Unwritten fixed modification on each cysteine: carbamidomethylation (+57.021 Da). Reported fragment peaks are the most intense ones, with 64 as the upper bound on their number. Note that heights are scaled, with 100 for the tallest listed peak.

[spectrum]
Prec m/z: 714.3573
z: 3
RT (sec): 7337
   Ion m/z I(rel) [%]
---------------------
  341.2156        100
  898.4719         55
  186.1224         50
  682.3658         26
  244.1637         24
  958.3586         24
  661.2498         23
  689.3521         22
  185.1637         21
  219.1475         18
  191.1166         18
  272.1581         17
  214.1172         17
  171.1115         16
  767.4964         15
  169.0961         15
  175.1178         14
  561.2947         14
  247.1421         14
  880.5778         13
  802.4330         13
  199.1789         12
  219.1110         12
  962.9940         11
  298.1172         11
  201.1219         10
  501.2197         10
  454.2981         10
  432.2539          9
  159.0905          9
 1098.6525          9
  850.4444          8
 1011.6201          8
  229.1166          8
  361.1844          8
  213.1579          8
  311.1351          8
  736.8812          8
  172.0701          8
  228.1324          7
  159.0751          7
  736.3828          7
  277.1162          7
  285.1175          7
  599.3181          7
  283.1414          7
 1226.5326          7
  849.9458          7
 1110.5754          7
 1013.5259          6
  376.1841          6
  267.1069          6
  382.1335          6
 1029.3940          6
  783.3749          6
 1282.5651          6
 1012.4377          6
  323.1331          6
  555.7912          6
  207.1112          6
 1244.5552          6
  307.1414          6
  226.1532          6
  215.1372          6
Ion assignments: 175.1178: y1+ +R, 432.2539: y4+ +VAS, 561.2947: y5+ +E, 689.3521: y6+ +Q, 802.4330: y7+ +L, 213.1579: b2+ +LV, 1226.5326: b10+, 185.1637: a2+
Best candidate: LVDNFQHEENLLQEVASR
How sure: 90%
Other contenders: none close
Modifications: none
Formula: C92H145N27O32
Explained intensity: 13%
Backbone bonds with an ion: 7 of 17
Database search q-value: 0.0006
Protein match: E3 ubiquitin-protein ligase (TRIP12, A0A671XKT8)
Protein positions: 673-690
Taxon: Sparus aurata
Precursor neutral mass: 2140.050 Da
Residues the ladder does not order: L1-V2, D3-N10, V15-S17

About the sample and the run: This sample is of Sparus aurata origin. Proteins were subjected to digestion with trypsin. The measurements were made on Q Exactive.